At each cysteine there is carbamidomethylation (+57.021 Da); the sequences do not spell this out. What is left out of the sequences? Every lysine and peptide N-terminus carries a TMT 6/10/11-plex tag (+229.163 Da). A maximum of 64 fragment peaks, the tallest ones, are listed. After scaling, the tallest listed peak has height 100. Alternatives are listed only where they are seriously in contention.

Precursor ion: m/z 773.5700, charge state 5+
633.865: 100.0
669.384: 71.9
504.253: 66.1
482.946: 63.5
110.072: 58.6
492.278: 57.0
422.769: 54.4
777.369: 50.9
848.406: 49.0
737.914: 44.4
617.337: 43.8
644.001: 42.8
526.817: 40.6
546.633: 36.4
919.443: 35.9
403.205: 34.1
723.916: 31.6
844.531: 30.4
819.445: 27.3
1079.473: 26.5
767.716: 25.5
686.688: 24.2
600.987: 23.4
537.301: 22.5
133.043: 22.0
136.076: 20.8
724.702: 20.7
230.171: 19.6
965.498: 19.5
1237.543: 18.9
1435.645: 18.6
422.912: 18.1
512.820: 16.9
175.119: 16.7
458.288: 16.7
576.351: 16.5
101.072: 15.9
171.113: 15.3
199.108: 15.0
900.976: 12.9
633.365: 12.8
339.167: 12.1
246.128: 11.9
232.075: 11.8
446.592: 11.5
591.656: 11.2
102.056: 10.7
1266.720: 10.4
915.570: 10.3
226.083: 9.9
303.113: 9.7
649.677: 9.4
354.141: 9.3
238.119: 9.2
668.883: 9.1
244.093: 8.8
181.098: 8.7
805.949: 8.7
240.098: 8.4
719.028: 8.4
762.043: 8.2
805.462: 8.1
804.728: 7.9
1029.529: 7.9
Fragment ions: 175.119 = y1 +R, 403.205 = y4 +GGN, 504.253 = y5 +T, 617.337 = y6 +I, 777.369 = y7 +C, 848.406 = y8 +A, 919.443 = y9 +A, 1079.473 = y10 +C, 1237.543 = y12 +GT, 1435.645 = y14 +PT, 844.531 = b4, 422.769 = b4++, 915.570 = b5 +A, 458.288 = b5++, 526.817 = b6++ +H, 576.351 = b7++ +V, 1266.720 = b8 +D, 633.865 = b8++, 422.912 = b8+++, 669.384 = b9++ +A, 446.592 = b9+++, 737.914 = b10++ +H, 492.278 = b10+++, 819.445 = b11++ +Y, 546.633 = b11+++, 900.976 = b12++ +Y, 600.987 = b12+++, 965.498 = b13++ +E, 644.001 = b13+++, 1029.529 = b14++ +Q, 686.688 = b14+++, 724.702 = b15+++ +N, 767.716 = b16+++ +E, 171.113 = int. PT-CO, 181.098 = int. PT-H2O, 199.108 = int. PT, 226.083 = int. NE-H2O, 232.075 = int. CA, 244.093 = int. NE, 303.113 = int. CAA, 101.072 = Imm-Q, 102.056 = Imm-E, 110.072 = Imm-H, 133.043 = Imm-C(cam), 136.076 = Imm-Y, 230.171 = whole tag
Putative peptide: KAADAHVDAHYYEQNEQPTGTCAACITGGNR
Certainty: 99%
Could also be: none close
Mods: only the fixed ones
Chemical formula: C156[13C]8H253N47[15N]2O55S2
Monoisotopic mass: 3862.8157 Da
Error: -0.5 ppm
Share of listed intensity explained: 83%
Backbone bonds with an ion: 23 of 30
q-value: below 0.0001
Species: Mus musculus

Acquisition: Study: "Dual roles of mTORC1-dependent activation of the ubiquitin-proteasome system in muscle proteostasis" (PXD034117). The sample analysed here came from Mus musculus. Conditions of this sample: material: skeletal muscle. Digestion protease: trypsin. These spectra were measured on Q Exactive HF.